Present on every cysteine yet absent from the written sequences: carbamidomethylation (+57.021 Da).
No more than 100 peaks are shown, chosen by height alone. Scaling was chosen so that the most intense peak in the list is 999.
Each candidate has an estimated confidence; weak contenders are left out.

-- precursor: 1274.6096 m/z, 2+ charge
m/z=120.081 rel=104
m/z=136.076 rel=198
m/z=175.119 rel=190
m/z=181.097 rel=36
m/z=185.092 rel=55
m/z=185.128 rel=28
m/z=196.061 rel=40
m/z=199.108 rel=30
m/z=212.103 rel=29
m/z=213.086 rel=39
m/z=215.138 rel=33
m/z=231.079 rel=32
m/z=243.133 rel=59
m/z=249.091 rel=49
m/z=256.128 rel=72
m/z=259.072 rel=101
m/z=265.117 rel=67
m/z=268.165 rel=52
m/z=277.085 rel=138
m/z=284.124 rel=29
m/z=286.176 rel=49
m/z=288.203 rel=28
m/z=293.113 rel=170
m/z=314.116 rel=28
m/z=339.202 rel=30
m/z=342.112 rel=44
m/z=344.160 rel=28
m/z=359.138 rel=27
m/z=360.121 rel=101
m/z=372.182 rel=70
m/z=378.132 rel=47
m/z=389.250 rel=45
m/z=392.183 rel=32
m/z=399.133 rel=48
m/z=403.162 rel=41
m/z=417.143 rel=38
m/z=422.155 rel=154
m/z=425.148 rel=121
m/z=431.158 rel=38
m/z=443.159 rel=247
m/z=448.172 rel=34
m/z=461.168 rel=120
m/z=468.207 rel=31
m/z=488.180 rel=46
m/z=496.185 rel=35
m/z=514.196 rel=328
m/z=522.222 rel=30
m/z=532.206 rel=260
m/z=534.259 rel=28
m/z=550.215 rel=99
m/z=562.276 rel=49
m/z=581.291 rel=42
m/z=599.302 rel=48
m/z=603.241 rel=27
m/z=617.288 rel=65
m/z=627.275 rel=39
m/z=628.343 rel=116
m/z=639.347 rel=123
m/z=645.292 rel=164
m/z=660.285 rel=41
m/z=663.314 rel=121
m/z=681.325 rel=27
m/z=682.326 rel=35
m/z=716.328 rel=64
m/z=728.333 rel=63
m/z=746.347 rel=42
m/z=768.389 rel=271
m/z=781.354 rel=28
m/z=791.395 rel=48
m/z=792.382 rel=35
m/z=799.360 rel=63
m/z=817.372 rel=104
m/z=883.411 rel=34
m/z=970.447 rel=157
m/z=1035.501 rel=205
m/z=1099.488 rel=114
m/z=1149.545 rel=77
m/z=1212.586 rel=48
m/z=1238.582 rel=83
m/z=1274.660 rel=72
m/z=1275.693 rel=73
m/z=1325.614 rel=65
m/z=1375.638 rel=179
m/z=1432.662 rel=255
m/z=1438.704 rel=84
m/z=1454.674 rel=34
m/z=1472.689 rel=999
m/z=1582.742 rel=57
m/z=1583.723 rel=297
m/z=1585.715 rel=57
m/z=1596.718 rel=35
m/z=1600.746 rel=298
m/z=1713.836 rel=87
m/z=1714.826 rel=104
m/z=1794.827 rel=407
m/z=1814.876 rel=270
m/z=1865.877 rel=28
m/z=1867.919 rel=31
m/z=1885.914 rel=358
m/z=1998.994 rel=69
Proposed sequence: EM[Oxidation]TTAIATIQPYLESDESYTLR (near certain, 99%)
Modified residues: oxidation on M2
Chemical formula: C110H174N26O41S
Theoretical neutral mass: 2547.2051 Da
Share of listed intensity explained: 58%
Bond coverage: 18 of 21
Observed mass: 2547.205 Da
What each peak is:
y1 175.12
y2 288.20
y3 389.25
y5 639.35
y6 768.39
y7 883.41
y8 970.45
y9 1099.49
y10 1212.59
y11 1375.64
y12 1472.69
y13 1600.75
y14 1713.84
y15 1814.88
y16 1885.91
y17 1998.99
b2 277.09
b3 378.13
b5 550.22
y12-H2O 1454.67
y12-NH3²⁺ 728.33
y13-H2O 1582.74
y13-NH3 1583.72
y16-H2O 1867.92
b2-CH4SO 213.09
b2-H2O 259.07
b3-H2O 360.12
b4-H2O 461.17
b5-H2O 532.21
b6-CH4SO 599.30
b6-H2O 645.29
b7-H2O 716.33
b8-H2O 817.37
a2 249.09
a5 522.22
int(AI) 185.13
int(TI) 215.14
int(LE) 243.13
int(YT) 265.12
int(TAI-H2O) 268.17
int(TAI) 286.18
int(IQP) 339.20
imm Y 136.08
y14 iso1 1714.83

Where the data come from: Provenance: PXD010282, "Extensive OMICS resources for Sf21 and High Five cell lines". Species in the dataset: Spodoptera frugiperda and Trichoplusia ni. Conditions of this sample: strain: Sf21; material: cells; extract: tryptic peptides, high pH reversed-phase prefractionated; method: MaxQuant Andromeda peak list, HCD FTMS. Proteins were proteolysed with trypsin. Fragments with a clear isotope pattern were recalculated as singly charged ions.